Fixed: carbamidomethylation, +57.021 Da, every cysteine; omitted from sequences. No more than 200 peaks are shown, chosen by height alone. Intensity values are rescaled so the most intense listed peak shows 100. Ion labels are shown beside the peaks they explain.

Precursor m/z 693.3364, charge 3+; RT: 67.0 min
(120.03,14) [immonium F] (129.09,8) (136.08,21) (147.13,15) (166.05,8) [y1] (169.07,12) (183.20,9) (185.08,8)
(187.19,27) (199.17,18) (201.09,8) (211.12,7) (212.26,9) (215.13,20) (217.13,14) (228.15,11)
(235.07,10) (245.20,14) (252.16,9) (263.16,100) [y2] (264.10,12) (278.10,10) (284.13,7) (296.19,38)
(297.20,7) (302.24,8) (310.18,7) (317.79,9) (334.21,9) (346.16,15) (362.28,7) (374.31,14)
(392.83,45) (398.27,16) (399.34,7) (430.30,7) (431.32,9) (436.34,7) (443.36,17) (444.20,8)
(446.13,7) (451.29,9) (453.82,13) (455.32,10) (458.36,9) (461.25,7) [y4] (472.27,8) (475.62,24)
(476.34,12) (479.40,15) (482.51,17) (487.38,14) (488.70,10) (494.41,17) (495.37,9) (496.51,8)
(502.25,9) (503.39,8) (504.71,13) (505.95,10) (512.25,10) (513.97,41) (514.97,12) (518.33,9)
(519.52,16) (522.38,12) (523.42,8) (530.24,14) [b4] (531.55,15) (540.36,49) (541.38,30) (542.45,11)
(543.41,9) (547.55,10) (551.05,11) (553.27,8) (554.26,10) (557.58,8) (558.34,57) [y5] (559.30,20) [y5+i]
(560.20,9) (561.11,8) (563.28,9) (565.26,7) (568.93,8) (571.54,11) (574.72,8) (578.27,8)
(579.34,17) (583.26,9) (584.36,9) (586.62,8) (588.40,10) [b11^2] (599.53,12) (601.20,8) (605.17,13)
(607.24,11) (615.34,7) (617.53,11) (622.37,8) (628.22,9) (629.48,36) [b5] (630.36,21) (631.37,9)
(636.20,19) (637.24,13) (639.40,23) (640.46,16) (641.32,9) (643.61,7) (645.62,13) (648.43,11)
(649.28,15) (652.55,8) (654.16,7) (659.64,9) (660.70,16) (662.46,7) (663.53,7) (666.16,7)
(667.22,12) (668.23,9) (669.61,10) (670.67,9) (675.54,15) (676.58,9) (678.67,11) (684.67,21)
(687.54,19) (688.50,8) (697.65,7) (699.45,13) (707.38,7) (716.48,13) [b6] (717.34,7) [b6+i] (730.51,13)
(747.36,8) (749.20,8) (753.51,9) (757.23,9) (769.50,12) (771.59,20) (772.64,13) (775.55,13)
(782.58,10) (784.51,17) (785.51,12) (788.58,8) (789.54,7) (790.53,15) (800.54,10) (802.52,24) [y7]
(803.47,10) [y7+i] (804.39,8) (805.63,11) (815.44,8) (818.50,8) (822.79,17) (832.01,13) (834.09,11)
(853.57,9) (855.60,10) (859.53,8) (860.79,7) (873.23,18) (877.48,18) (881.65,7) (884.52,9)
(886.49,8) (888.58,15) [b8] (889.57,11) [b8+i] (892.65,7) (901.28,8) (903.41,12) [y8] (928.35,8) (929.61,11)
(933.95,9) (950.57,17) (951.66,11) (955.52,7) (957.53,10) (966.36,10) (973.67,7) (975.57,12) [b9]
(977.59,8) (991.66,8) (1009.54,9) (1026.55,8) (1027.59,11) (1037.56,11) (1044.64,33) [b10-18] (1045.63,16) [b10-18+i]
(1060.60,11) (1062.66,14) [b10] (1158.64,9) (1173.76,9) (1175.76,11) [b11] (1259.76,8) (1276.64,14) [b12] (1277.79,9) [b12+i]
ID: YQTHVSTASSLTPFPPTPM(+15.99) [secure, 99%]
Mods: oxidation on M19 | Elemental formula: C93H140N22O30S | Theoretical neutral mass: 2076.9826 Da | Error: +2.3 ppm | Matched intensity: 18% | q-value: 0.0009 | Protein: Alveolin domain containing intermediate filament IMC8 (ALV10, A0A125YGA3) | Position in protein: 184-202 | Residues the ladder does not order: Y1-H4, T7-A8, P13-F14, P16-T17

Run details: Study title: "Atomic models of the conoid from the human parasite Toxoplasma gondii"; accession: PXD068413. This sample is of Toxoplasma gondii origin. Digestion was done with trypsin. The mass spectrometer was Orbitrap Eclipse. Fragment m/z values are accurate only to about 0.5.